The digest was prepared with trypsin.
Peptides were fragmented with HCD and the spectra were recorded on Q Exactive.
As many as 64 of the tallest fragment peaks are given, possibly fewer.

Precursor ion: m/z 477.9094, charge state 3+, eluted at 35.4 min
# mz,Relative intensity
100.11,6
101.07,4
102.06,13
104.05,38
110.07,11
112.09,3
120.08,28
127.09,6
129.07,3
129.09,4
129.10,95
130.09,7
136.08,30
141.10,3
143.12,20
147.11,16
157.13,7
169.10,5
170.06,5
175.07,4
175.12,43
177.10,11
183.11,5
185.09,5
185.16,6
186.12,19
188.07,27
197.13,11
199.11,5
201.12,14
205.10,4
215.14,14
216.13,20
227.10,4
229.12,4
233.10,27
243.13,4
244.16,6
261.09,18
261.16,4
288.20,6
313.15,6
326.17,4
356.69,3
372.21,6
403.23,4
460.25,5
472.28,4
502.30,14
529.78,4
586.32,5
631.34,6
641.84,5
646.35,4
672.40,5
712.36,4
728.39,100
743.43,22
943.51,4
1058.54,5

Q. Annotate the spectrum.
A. 175.12 -> y1; 403.23 -> y3; 502.30 -> y4; 631.34 -> y5; 728.39 -> y6; 943.51 -> y8; 1058.54 -> y9; 529.78 -> y9^2; 586.32 -> y10^2; 261.09 -> b2; 641.84 -> y11-H2O^2; 233.10 -> a2; 326.17 -> internal PEV; 102.06 -> imm(E); 104.05 -> imm(M); 112.09 -> imm(R-NH3)

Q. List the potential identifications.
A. MEIDSKPEVLDR, probability 0.99

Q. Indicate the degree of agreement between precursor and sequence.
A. The calculated value is m/z 477.9098, and the resulting error is -0.8 ppm.

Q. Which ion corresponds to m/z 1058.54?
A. It is y9 at m/z 1058.54: the last 9 residues (DSKPEVLDR), charge 1+.

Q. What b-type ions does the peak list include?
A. b2.